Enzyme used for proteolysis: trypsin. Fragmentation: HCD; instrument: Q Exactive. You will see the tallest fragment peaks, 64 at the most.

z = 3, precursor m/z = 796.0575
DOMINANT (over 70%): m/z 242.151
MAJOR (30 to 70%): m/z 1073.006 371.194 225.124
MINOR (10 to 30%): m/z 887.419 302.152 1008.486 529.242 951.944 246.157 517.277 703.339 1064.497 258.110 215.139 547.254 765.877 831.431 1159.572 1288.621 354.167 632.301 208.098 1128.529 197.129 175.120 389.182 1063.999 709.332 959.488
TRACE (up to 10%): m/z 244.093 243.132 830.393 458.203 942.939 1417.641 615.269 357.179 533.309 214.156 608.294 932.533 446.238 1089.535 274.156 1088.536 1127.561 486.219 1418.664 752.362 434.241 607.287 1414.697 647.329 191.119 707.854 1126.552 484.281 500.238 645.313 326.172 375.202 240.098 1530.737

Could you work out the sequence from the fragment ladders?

The precursor m/z of 796.0575 at charge 3+ translates to a neutral mass of 2385.151 Da.

y fragments, read from the C-terminus, starting with one water and one proton (19.018):
y1 175.120: +156.102 = R
y2 246.157: +71.037 = A
y3 375.202: +129.045 = E
y4 446.238: +71.036 = A
y5 517.277: +71.039 = A
y6 632.301: +115.024 = D
y7 703.339: +71.038 = A
y8 831.431: +128.092 = K
y9 959.488: +128.057 = Q
y10 1088.536: +129.048 = E
y11 1159.572: +71.036 = A
y12 1288.621: +129.049 = E
y14 1530.737: +242.116 = possibly E + L/I, or N + Q
The whole peptide (MH+) lies 855.42 above the last y ion, matching an unread stretch

b series read N-terminus first; origin at a proton (1.007):
b2 242.151: +241.144 = possibly L/I + Q
b3 371.194: +129.043 = E
b4 484.281: +113.087 = L/I

From b 484.281, y 1530.737 and the neutral mass: 372.15 = tentatively W + W

Combined: [241.144]EL[372.15][242.116]EAEQKADAAEAR. These steps give only the mass of each gap. L stands for leucine or isoleucine, which have the same mass.

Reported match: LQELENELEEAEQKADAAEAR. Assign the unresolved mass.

LQ accounts for the 241.144 gap (calc. 241.143).
ENE accounts for the 372.15 gap (calc. 372.128).
LE accounts for the 242.116 gap (calc. 242.127).
Calculated mass 2385.130 Da; observed 2385.151 Da.

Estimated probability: 0.99
Fragment assignments:
175.120  y1
214.156  a2
225.124  b2-NH3
240.098  internal-QE-H2O
242.151  b2
244.093  internal-EN
246.157  y2
258.110  internal-QE
354.167  b3-NH3
357.179  internal-LEN
371.194  b3
375.202  y3
446.238  y4
484.281  b4
486.219  internal-ELEN
500.238  internal-QELE
517.277  y5
615.269  y6-NH3
632.301  y6
703.339  y7
709.332  y13++
765.877  y14++
830.393  y15++
831.431  y8
887.419  y16++
942.939  y17-H2O++
951.944  y17++
959.488  y9
1008.486  y18++
1063.999  y19-H2O++
1064.497  y19-NH3++
1073.006  y19++
1088.536  y10
1089.535  y10 iso1
1128.529  y20-NH3++
1159.572  y11
1288.621  y12
1417.641  y13
1530.737  y14